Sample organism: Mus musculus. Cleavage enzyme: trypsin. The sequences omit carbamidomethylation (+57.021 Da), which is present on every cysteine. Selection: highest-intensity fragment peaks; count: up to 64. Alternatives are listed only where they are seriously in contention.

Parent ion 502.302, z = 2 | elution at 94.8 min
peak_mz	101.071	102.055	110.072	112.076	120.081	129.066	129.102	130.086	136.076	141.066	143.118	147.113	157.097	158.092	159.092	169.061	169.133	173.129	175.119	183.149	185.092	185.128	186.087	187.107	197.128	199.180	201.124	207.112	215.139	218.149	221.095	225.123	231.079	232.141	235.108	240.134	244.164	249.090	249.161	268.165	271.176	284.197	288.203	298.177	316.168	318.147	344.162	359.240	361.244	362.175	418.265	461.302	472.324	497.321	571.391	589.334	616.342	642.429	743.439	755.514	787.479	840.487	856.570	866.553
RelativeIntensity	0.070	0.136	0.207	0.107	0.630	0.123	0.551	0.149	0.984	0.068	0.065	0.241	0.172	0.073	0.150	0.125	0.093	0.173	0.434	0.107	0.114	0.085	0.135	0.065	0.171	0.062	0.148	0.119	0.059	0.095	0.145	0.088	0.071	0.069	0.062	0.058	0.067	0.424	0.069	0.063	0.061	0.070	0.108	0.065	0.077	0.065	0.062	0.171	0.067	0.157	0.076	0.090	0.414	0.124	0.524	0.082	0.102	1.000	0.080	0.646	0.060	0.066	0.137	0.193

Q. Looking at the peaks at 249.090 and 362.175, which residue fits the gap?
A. The difference is 113.085, which corresponds to leucine or isoleucine (L/I), residue mass 113.084.

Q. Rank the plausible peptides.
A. {"M[Oxidation]TLAVLALR": "near certain, 99%"}

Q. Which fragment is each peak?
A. {"158.092": "y1-NH3", "175.119": "y1", "185.092": "b2-CH4SO", "221.095": "a2", "231.079": "b2-H2O", "249.090": "b2", "271.176": "y2-NH3", "284.197": "internal LAV", "288.203": "y2", "298.177": "b3-CH4SO", "344.162": "b3-H2O", "359.240": "y3", "362.175": "b3", "472.324": "y4", "571.391": "y5", "642.429": "y6", "755.514": "y7"}

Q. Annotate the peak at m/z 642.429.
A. Ion: y6. m/z: 642.429. Corresponds to the last 6 residues (AVLALR), charge 1+.

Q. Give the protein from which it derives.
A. UbiE1 (Tmt1a, Q1XG79), residues 1 to 9.

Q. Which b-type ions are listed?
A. b2 and b3.